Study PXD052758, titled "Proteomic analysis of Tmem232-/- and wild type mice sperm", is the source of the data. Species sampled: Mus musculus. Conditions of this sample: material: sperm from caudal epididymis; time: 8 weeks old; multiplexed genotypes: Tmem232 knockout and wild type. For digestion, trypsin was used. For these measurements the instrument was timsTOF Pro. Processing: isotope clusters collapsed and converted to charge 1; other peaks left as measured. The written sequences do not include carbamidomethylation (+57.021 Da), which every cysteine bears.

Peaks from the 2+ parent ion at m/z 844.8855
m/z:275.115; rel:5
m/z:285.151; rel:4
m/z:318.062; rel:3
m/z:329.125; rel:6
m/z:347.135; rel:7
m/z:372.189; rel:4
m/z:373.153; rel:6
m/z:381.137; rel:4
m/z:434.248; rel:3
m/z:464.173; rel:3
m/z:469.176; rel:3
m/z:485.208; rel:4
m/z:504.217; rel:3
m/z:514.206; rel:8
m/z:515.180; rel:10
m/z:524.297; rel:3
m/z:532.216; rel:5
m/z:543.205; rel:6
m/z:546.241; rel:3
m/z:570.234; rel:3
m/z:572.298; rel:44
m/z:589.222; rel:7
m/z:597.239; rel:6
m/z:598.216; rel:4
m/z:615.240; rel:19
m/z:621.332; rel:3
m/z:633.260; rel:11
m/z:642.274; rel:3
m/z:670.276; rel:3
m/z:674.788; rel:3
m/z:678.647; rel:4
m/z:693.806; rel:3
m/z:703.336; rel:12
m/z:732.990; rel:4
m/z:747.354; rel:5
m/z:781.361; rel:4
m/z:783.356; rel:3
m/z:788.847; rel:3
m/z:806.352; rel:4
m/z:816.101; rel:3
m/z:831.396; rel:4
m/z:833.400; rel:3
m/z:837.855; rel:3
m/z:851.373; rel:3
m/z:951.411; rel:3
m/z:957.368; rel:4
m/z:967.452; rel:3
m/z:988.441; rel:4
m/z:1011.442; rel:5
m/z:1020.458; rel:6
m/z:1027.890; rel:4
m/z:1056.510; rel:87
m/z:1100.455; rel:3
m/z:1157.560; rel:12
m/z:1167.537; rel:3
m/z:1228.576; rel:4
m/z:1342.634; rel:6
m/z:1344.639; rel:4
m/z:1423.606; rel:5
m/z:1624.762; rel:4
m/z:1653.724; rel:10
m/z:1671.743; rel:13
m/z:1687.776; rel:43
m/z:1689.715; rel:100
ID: CSVNATPQQMPQAEK
Probability: 99%
Mods: only the fixed ones
Theoretical neutral mass: 1687.7658 Da
Mass error: -5.5 ppm
Share of listed intensity explained: 42%
Cleavages seen: 7 of 14
Protein match: Presequence protease, mitochondrial (Pitrm1, Q8K411)
Position in protein: 780-794
Neutral mass: 1687.756 Da
Order not fixed by the main ion series: C1-V3, P7-Q8, P11-K15
What each peak is: 572.30 y_5, 703.34 y_6, 831.40 y_7, 1056.51 y_9, 1157.56 y_10, 1228.58 y_11, 1342.63 y_12, 347.14 b_3, 532.22 b_5, 633.26 b_6, 329.13 b_3-H2O, 514.21 b_5-H2O, 515.18 b_5-NH3, 615.24 b_6-H2O, 1100.46 b_10-NH3, 504.22 a_5, 285.15 int. VNA